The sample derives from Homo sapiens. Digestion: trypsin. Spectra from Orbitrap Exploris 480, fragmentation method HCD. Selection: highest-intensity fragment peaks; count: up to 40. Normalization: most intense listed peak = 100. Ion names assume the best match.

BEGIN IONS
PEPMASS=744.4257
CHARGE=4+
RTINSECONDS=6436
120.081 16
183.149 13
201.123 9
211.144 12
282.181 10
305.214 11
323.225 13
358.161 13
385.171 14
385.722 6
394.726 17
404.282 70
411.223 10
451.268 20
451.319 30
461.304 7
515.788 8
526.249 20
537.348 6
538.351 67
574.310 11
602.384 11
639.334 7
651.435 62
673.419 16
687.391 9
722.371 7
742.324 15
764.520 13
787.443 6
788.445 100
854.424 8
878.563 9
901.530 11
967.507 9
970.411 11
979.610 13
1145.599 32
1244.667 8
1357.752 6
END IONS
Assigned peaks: 451.319 (y1); 538.351 (y2); 651.435 (y3); 764.520 (y4); 878.563 (y5); 979.610 (y6); 404.282 (b1); 602.384 (b3); 673.419 (b4); 788.445 (b5); 901.530 (b6); 1145.599 (b8); 1244.667 (b9); 1357.752 (b10); 183.149 (internal LP-CO); 201.123 (internal LS); 211.144 (internal LP); 282.181 (internal PLA); 358.161 (internal DLE); 385.171 (internal PTAD); 411.223 (internal PLAE); 526.249 (internal PLAED); 639.334 (internal PLAEDI); 305.214 (tag ion)
Call: [+304.2071]-VPTADLEDVLPLAEDITNILSK[+304.2071]
Assignment confidence: confident, 99%
Modified residues: a TMTpro tag on the N-terminus and a TMTpro tag on K22 | Monoisotopic mass: 2973.6771 Da | Cleavages seen: 14 of 21 | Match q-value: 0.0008 | Protein: Vitamin D-binding protein (GC, P02774) | Order not fixed by the main ion series: P2-T3, E7-D8, P11-I16